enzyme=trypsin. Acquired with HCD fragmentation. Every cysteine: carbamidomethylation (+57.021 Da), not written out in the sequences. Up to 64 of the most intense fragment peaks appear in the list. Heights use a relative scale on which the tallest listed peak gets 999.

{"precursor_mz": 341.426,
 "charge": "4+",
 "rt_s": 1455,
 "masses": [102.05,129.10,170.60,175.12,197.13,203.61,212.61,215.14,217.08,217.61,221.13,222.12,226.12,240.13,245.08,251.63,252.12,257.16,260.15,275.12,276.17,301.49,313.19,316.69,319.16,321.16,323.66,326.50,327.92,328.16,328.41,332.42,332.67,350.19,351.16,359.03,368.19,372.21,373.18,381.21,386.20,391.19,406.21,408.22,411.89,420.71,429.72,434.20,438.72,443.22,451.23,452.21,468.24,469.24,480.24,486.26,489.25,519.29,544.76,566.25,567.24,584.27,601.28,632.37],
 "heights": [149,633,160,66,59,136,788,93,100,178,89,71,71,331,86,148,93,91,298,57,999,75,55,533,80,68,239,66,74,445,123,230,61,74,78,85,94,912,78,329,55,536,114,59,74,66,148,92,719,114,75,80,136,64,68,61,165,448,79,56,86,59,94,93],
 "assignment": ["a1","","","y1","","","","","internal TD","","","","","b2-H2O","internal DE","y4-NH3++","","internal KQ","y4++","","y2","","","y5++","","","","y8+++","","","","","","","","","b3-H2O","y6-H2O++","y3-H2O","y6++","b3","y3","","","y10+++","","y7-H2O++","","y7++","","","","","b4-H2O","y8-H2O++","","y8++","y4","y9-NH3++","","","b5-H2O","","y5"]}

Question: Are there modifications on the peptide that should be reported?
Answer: None to report.

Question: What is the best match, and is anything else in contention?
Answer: EKQTDEIKDTR (99%)